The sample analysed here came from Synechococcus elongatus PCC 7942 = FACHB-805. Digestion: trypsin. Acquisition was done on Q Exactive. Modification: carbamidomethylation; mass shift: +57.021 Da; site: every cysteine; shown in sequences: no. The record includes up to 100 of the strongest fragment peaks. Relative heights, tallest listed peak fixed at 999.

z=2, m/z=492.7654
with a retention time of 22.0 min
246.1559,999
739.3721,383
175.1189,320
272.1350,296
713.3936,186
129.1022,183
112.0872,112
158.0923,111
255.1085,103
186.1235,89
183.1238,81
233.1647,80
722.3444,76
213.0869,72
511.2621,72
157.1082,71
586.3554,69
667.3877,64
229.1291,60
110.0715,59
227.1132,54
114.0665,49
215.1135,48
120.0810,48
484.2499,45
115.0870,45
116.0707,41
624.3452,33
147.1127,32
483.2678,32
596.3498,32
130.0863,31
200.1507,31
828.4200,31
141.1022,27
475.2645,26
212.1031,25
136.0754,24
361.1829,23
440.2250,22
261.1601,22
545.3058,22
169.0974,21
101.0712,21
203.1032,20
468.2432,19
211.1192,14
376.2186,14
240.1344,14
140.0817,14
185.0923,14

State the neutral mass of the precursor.
983.516 Da, which is the difference m/z − 1.00728 multiplied by 2.

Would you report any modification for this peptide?
No reportable modification.

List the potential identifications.
RDPAAIDAR (99%)

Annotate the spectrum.
- 112.0872: R-17 immonium
- 141.1022: int. PA-28
- 157.1082: y1-18
- 158.0923: y1-17
- 169.0974: int. PA
- 175.1189: y1
- 185.0923: int. DP-28
- 212.1031: b4-17(2+)
- 213.0869: int. DP
- 229.1291: y2-17
- 240.1344: int. PAA
- 246.1559: y2
- 255.1085: b2-17
- 272.1350: b2
- 361.1829: y3
- 440.2250: b4
- 468.2432: int. PAAID
- 483.2678: a5
- 484.2499: precursor-17(2+)
- 511.2621: b5
- 545.3058: y5
- 596.3498: a6
- 624.3452: b6
- 713.3936: y7
- 722.3444: b7-17
- 739.3721: b7
- 828.4200: y8

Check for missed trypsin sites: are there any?
Total missed: 1 (after R1).